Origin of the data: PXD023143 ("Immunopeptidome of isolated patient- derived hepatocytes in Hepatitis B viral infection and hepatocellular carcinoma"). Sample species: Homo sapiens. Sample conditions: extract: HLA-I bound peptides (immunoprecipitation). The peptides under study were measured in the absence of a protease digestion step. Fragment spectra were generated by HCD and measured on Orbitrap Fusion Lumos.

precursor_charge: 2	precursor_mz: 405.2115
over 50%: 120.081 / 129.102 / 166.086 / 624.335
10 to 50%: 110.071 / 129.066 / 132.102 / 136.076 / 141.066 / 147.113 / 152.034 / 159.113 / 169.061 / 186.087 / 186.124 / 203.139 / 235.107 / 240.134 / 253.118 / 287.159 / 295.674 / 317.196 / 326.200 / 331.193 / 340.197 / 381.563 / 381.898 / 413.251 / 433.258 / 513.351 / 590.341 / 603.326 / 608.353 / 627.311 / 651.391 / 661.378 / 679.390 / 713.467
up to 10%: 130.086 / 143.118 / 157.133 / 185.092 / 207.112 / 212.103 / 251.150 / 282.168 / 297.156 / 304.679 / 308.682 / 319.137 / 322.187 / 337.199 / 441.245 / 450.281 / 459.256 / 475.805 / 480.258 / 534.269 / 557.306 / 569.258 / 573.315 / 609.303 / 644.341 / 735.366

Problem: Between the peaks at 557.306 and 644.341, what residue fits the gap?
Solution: Gap 87.035: serine (S), residue mass 87.032.

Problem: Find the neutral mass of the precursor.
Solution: With 1.00728 as the proton mass, (m/z − 1.00728) × 2 = 808.408 Da.

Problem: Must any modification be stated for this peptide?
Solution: The answer is no.

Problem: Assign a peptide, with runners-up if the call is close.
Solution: GQKVGSSF
Probability correct: 90%

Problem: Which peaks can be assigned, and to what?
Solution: F immonium (120.081) | y_1 (166.086) | b_2-NH3 (169.061) | b_2 (186.087) | y_2-H2O (235.107) | y_2 (253.118) | b_3-NH3 (297.156) | b_4 (413.251) | b_6 (557.306) | y_6 (624.335) | b_7-NH3 (627.311) | b_7 (644.341) | y_7-NH3 (735.366)
Looks chimeric with: KAHLGTAL (2+, m/z 405.75): y_1 (132.102) | y_2 (203.139) | b_3 (337.199) | b_4 (450.281) | b_6 (608.353) | b_7 (679.390)